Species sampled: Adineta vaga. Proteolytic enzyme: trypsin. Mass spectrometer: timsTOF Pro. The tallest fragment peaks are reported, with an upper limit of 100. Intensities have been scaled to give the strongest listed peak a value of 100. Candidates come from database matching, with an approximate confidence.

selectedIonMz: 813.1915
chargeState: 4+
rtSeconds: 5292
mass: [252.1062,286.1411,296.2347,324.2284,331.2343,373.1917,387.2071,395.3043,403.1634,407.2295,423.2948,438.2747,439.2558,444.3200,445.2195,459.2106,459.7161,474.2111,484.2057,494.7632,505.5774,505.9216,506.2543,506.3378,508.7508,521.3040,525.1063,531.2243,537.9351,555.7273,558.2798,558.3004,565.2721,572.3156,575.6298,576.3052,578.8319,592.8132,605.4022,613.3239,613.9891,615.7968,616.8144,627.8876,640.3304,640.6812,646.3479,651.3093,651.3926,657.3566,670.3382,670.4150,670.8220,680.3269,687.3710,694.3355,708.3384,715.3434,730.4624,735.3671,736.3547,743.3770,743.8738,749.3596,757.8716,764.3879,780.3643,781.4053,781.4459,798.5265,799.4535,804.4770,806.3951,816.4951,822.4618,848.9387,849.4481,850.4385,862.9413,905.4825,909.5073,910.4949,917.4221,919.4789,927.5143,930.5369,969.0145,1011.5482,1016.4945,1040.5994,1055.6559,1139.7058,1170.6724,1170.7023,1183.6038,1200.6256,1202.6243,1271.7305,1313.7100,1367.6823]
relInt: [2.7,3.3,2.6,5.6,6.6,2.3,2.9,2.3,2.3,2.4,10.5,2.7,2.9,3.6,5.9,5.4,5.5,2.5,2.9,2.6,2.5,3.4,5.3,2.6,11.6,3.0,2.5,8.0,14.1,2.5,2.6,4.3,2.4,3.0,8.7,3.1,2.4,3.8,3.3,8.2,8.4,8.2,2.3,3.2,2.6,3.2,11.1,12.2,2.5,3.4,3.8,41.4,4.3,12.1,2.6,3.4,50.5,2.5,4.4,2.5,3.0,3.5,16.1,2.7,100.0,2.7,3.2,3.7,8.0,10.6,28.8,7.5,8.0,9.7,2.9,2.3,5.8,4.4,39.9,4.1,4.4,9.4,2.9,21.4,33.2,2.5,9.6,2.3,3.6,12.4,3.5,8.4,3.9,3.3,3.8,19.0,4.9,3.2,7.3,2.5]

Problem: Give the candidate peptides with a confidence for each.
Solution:
  HNAELSQHVVDAGGVPLLVLC(+57.02)LQEPEIALK (secure, 99%)

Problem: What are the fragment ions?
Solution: 252.1062 (b2); 286.1411 (int. VDA); 324.2284 (int. PLL); 331.2343 (y3); 373.1917 (int. VLC(+57.02)); 387.2071 (int. LC(+57.02)L); 423.2948 (int. VPLL); 444.3200 (y4); 459.2106 (b8++); 459.7161 (b8++ isotope); 484.2057 (int. QEPE); 505.5774 (b15+++); 508.7508 (b9++); 531.2243 (int. C(+57.02)LQE); 537.9351 (b16+++); 558.2798 (b10++); 565.2721 (b5); 575.6298 (b17+++); 613.3239 (b18+++); 615.7968 (b11++); 646.3479 (b19+++); 651.3093 (b12++); 657.3566 (y11++); 670.4150 (y6); 670.8220 (b13-H2O++); 708.3384 (b14++); 749.3596 (b15-NH3++); 757.8716 (b15++); 780.3643 (b7); 781.4459 (y7-H2O); 799.4535 (y7); 806.3951 (b16++); 862.9413 (b17++); 909.5073 (y8-H2O); 910.4949 (y8-NH3); 917.4221 (b8); 919.4789 (b18++); 927.5143 (y8); 969.0145 (b19++); 1016.4945 (b9); 1040.5994 (y9); 1183.6038 (y10-NH3); 1200.6256 (y10); 1313.7100 (y11)

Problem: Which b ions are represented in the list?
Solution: b2, b5, b7, b8, b9, b10, b11, b12, b14, b15, b16, b17, b18 and b19.

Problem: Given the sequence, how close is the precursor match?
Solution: +4.4 ppm, based on a calculated m/z of 813.1880.

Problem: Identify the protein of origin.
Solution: Sperm-associated antigen 6 (EDS130_LOCUS35030, A0A815JVJ3, Adineta ricciae), residues 155 to 184.

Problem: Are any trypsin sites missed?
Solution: None.